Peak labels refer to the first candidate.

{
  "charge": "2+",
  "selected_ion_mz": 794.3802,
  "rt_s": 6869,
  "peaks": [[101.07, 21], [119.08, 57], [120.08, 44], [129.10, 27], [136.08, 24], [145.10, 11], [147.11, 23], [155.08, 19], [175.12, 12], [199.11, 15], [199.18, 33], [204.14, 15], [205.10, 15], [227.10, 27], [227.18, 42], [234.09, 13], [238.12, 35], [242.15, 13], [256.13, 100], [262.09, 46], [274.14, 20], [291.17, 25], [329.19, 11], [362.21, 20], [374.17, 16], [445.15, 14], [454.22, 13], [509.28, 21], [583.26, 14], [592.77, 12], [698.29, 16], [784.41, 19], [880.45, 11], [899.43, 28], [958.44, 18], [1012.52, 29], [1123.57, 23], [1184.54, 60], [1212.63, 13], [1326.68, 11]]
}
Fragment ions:
y1: 147.11
y2: 204.14
y3: 291.17
y4: 362.21
y5: 509.28
y7: 784.41
y8: 899.43
y9: 1012.52
y11: 1212.63
y12: 1326.68
b2: 262.09
y1-H2O: 129.10
y3-NH3: 274.14
b4-H2O: 445.15
a2: 234.09
Imm-Q: 101.07
Imm-F: 120.08
Putative peptide: TC[Carbamidomethyl]NSLLDFQFASGK (99%)
Modifications: carbamidomethylation on C2 | Calculated monoisotopic mass: 1586.7399 Da | Precursor mass error: +3.7 ppm | Explained intensity: 40% | Cleavages seen: 10 of 13 | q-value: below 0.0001 | Source protein: Sulfhydryl oxidase (ERV1, A0A1D8PSD6) | Species: Candida albicans | Measured neutral mass: 1586.746 Da | Order not fixed by the main ion series: T1-C2, S4-L5, F8-Q9
Further peaks fit a co-eluting peptide: ATTMPEFIDEC[Carbamidomethyl]FK, 2+, precursor 794.86. Ions: y3 454.22, y4 583.26, y5 698.29, y7 958.44, y9 1184.54

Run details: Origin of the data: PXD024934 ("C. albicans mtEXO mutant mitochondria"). Sample: Candida albicans. Sample details: material: isolated mitochondria; extract: FASP trypsin digest. Digest: trypsin. The instrument in this experiment was LTQ Orbitrap Elite; ions were fragmented by HCD.